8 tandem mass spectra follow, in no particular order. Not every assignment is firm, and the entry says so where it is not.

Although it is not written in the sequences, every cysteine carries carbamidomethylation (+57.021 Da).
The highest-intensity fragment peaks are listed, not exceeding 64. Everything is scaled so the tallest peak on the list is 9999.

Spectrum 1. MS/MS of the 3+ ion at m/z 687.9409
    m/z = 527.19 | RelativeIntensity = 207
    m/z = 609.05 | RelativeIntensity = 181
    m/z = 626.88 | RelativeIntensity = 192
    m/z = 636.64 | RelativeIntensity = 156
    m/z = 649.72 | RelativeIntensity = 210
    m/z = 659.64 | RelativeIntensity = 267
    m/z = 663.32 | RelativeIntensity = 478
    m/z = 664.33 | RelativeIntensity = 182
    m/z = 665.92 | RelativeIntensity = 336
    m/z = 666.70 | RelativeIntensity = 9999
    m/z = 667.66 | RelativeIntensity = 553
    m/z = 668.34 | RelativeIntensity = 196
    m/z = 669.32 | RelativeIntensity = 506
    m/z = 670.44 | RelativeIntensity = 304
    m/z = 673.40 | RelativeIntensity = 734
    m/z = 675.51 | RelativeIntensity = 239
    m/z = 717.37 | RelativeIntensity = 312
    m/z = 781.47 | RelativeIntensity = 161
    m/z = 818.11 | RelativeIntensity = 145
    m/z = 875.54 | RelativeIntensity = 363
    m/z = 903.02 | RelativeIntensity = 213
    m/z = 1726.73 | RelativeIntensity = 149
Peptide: none found

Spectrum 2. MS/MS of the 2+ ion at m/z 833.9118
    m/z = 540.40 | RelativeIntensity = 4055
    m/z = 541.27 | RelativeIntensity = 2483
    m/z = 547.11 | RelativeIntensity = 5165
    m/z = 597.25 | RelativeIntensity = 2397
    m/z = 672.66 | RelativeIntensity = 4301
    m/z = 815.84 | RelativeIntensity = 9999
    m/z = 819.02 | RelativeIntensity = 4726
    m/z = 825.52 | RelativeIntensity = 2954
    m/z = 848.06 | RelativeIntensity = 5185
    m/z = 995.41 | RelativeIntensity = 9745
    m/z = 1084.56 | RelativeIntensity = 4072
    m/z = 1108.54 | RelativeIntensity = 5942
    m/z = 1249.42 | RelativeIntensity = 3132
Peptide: EDQDALFSTIETVAK, probability 90%
Protein match: Os03g0713400 protein (Os03g0713400, A3AM18); Order not shown by the fragments: E1-A5, S8-I10, T12-K15
Peak assignments:
m/z 547.11: y5
m/z 848.06: y8
m/z 995.41: y9
m/z 1108.54: y10
m/z 819.02: b7
m/z 1249.42: b11

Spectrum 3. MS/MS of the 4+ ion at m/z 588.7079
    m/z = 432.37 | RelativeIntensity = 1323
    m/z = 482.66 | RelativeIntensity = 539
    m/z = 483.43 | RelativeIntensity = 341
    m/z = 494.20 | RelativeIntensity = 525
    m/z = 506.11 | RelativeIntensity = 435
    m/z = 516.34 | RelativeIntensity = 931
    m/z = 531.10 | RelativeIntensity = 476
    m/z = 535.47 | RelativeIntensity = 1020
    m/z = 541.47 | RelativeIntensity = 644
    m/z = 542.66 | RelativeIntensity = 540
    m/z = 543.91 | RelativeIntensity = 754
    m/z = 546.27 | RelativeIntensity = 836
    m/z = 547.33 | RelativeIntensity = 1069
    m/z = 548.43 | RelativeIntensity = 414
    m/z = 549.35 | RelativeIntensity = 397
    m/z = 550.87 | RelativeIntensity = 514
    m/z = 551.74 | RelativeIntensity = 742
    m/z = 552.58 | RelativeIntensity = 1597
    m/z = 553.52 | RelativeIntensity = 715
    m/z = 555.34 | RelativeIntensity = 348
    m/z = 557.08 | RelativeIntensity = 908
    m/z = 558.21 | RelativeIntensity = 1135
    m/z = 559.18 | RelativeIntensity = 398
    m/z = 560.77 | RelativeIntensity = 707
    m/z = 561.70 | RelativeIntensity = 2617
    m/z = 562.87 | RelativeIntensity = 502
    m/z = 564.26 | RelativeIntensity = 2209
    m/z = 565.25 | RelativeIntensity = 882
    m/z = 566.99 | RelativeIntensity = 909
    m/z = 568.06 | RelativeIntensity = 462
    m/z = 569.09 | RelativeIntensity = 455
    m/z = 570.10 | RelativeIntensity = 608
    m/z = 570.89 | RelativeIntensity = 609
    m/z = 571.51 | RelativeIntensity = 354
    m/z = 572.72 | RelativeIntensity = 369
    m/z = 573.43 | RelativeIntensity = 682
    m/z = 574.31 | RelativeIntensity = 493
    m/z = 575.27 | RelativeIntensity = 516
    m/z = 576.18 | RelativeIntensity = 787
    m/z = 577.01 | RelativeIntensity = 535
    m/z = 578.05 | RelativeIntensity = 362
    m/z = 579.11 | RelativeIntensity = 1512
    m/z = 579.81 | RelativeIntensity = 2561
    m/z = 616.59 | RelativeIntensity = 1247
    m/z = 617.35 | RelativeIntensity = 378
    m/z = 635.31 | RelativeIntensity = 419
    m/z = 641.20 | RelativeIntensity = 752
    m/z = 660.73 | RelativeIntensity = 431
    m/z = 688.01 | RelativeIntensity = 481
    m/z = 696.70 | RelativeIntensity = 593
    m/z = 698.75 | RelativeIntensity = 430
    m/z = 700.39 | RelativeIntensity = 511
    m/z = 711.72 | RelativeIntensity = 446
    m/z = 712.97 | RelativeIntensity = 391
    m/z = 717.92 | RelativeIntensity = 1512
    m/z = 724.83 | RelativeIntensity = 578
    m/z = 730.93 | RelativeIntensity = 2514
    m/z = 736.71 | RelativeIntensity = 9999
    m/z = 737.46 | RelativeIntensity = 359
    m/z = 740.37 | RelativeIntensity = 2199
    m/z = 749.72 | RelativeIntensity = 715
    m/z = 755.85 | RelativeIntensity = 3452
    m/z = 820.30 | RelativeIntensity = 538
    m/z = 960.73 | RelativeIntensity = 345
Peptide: SGGGDHTTCSCGDHCGCNPCR, probability 95%
Protein match: Class II metallothionein-like protein 1A (MT21A, Q109B0); Order not shown by the fragments: G4-T8, S10-C11, G12-C17, P19-R21
Peak assignments:
m/z 432.37: y3
m/z 546.27: y4
m/z 616.59: y10²⁺
m/z 740.37: y12²⁺
m/z 547.33: y13³⁺
m/z 717.92: y18³⁺
m/z 736.71: y19³⁺
m/z 755.85: y20³⁺

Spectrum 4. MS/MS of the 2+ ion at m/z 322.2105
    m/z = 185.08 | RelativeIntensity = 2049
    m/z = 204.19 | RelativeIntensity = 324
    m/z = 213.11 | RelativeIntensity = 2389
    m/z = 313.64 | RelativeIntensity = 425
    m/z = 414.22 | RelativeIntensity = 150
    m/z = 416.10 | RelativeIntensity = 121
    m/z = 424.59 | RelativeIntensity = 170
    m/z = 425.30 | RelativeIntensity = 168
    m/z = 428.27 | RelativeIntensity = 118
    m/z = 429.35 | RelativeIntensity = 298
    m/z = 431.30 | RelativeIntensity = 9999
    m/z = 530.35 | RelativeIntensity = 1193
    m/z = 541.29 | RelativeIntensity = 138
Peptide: LVVAGGK, probability 70%
Peak assignments:
m/z 204.19: y2
m/z 431.30: y5
m/z 530.35: y6
m/z 213.11: b2
m/z 185.08: a2

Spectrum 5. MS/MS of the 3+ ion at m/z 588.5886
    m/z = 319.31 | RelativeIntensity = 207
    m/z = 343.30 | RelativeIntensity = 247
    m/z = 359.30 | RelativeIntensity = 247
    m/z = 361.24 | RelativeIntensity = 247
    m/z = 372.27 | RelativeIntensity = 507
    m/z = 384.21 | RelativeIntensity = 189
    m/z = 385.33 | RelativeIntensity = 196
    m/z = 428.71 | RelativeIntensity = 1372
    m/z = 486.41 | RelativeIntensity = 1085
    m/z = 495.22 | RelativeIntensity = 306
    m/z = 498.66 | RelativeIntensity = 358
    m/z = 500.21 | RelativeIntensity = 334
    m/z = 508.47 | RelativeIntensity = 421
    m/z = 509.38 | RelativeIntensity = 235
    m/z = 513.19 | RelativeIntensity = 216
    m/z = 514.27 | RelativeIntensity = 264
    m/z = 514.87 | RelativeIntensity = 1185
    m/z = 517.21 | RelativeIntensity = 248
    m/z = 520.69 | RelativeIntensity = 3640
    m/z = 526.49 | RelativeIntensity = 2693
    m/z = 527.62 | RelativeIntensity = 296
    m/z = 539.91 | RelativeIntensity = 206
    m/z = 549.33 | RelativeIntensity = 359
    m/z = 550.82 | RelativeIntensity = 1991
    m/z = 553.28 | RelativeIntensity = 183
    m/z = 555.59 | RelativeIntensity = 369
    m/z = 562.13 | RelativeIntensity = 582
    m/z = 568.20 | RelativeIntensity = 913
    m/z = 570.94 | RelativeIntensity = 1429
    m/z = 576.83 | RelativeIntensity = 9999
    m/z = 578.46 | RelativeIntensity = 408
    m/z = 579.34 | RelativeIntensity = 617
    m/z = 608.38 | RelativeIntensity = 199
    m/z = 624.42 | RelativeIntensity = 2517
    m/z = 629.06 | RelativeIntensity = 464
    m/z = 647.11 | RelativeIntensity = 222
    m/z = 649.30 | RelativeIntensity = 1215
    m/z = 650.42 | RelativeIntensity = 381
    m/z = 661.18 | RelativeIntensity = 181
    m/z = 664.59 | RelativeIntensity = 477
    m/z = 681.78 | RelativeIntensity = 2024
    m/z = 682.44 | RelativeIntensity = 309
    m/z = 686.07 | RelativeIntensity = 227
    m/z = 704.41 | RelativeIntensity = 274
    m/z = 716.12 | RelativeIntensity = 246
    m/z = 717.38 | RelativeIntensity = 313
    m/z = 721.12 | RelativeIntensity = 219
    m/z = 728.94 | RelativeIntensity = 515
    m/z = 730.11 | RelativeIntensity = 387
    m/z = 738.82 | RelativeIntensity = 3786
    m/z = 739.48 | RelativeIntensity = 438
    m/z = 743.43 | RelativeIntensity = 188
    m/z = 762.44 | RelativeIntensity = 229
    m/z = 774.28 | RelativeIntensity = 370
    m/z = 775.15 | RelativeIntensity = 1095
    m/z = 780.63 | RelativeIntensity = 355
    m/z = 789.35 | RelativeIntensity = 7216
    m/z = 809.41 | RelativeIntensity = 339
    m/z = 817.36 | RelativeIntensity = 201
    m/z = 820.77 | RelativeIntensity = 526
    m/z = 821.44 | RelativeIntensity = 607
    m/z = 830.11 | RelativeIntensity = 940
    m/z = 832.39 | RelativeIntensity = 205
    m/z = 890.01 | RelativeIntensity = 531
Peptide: DATNDFEDIGHSESAR, probability 99%
Order not shown by the fragments: D1-A2, G10-H11, S12-R16
Peak assignments:
m/z 549.33: y5
m/z 743.43: y7
m/z 428.71: y8²⁺
m/z 486.41: y9²⁺
m/z 550.82: y10²⁺
m/z 624.42: y11²⁺
m/z 681.78: y12²⁺
m/z 738.82: y13²⁺
m/z 789.35: y14²⁺
m/z 517.21: b5
m/z 775.15: b7-H2O

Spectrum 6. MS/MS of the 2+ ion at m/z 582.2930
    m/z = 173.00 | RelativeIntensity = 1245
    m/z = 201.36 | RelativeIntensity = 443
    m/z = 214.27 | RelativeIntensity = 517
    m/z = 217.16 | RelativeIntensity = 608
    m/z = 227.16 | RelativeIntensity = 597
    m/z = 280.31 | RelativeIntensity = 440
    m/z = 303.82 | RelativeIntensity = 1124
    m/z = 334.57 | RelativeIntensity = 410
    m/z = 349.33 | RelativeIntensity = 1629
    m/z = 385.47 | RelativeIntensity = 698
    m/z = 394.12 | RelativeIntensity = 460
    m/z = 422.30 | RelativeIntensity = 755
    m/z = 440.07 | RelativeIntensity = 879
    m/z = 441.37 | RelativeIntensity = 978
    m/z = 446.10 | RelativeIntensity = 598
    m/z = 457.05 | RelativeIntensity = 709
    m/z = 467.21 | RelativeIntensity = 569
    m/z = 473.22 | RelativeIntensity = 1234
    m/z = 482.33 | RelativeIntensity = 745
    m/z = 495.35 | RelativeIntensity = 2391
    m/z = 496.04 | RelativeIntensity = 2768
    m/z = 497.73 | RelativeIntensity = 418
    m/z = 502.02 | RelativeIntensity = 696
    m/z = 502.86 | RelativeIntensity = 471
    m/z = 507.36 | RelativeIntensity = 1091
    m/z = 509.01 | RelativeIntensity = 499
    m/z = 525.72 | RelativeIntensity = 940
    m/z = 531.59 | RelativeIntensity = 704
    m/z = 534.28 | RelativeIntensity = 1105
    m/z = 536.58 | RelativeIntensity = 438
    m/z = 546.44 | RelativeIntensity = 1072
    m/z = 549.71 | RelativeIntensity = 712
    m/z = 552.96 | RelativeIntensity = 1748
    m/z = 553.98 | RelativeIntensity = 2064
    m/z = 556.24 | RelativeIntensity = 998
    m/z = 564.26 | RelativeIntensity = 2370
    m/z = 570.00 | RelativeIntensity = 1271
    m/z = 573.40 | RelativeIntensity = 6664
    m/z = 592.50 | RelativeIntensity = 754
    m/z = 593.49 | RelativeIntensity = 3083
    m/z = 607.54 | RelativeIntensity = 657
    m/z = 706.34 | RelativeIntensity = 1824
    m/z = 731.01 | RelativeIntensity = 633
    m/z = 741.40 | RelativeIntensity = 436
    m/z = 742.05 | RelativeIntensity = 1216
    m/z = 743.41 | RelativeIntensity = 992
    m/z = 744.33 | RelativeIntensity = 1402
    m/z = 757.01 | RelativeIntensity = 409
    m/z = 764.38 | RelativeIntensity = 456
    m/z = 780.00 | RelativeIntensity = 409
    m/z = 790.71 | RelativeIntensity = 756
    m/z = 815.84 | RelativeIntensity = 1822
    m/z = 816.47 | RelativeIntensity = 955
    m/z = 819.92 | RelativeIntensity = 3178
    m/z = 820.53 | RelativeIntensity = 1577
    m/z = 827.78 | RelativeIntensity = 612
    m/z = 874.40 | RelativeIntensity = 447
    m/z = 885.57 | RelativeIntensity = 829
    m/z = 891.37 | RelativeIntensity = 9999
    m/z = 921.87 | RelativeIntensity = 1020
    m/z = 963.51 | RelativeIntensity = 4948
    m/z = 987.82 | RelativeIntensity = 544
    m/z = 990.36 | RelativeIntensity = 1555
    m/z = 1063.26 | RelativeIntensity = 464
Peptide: unknown

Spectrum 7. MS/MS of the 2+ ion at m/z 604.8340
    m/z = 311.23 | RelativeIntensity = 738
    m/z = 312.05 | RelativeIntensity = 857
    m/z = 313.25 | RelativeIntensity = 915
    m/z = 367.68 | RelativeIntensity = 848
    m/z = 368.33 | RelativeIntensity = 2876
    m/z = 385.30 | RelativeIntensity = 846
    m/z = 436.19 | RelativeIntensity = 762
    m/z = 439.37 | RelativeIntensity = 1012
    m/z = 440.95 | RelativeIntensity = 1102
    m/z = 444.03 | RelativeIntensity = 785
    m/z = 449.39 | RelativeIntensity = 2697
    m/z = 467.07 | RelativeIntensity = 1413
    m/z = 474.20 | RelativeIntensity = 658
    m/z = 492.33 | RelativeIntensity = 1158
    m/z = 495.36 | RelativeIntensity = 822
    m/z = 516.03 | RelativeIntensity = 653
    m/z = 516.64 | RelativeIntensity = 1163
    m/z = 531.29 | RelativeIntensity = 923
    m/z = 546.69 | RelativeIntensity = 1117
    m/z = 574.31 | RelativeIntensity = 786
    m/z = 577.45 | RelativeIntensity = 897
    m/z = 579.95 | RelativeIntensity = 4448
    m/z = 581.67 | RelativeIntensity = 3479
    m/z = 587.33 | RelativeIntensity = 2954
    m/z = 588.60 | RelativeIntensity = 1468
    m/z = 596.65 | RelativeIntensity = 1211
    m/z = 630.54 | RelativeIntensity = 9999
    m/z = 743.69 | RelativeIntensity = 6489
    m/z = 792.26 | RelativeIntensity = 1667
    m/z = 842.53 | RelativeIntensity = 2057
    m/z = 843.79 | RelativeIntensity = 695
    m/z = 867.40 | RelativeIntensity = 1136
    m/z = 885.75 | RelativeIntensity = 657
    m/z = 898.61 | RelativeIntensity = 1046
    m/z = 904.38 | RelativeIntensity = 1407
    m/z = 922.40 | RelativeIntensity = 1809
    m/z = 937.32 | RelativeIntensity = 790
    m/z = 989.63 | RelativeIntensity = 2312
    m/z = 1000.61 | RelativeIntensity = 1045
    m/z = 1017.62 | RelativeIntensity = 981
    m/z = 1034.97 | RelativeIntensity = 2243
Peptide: unassigned

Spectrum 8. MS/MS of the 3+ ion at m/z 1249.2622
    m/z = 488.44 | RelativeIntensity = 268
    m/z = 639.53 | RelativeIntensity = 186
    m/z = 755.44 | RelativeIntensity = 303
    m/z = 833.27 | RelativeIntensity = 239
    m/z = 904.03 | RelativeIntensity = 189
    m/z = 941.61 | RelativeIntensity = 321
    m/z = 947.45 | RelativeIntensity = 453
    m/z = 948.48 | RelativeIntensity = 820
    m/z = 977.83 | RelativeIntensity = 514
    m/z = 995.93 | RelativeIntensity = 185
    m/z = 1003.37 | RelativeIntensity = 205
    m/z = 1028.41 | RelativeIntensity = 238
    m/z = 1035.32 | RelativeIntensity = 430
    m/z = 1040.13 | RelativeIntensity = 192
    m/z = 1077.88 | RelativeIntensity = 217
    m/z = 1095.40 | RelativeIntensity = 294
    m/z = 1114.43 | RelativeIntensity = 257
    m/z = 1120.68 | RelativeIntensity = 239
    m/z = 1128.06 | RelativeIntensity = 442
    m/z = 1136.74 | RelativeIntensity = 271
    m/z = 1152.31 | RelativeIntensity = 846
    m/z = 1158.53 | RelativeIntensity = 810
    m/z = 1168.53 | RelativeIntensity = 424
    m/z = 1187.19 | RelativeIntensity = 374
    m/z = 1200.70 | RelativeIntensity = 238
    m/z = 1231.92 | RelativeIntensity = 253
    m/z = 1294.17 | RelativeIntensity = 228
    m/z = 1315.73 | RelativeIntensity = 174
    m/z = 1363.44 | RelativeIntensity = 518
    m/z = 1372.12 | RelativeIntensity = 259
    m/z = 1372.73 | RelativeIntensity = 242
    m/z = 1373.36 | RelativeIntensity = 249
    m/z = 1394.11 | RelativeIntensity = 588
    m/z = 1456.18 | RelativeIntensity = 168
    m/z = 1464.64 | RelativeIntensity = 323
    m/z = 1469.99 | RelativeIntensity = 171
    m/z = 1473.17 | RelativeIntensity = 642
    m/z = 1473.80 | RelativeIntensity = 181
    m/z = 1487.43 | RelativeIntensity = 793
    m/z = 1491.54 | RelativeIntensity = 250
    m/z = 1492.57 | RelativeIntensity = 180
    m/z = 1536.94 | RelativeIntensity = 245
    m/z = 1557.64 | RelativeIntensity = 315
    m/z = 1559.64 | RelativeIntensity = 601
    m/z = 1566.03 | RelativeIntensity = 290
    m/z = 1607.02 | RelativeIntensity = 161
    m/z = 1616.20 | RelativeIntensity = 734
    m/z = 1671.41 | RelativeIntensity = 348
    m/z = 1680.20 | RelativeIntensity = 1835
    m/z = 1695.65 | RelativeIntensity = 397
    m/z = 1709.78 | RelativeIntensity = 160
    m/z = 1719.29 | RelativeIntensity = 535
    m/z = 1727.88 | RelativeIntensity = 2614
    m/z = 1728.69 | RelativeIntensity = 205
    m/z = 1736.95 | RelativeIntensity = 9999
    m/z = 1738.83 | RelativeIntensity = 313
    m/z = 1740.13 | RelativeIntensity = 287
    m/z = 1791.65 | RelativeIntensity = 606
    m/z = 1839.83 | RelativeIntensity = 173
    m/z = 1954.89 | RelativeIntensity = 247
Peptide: EILGTCVSVGCTVDGKDPKDLQQEISDGEVEIPSA, probability 90%
Order not shown by the fragments: E1-L3, G4-C6, S8-V9, G10-D14, G15-D17, P18-Q22, Q23-I25, S26-D27, G28-E31, P33-A35
Peak assignments:
m/z 1003.37: y10
m/z 1954.89: y18
m/z 1128.06: y21²⁺
m/z 1394.11: y26²⁺
m/z 1487.43: y28²⁺
m/z 1536.94: y29²⁺
m/z 1695.65: y32²⁺
m/z 1491.54: b14
m/z 1791.65: b17
m/z 1187.19: b22²⁺
m/z 1372.12: b25²⁺
m/z 1473.17: b27²⁺
m/z 1680.20: b31²⁺
m/z 1736.95: b32²⁺
m/z 755.44: b7-H2O
m/z 941.61: b9-H2O
m/z 1671.41: b31-H2O²⁺
m/z 1727.88: b32-H2O²⁺
m/z 1152.31: b32-H2O³⁺
m/z 1158.53: b11-H2O or b32³⁺
m/z 1492.57: b14 13C

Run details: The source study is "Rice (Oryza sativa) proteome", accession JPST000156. This one is from Oryza sativa. Protease used: trypsin. The mass spectrometer used for acquisition was LTQ Orbitrap. Fragment tolerance: 0.5 m/z.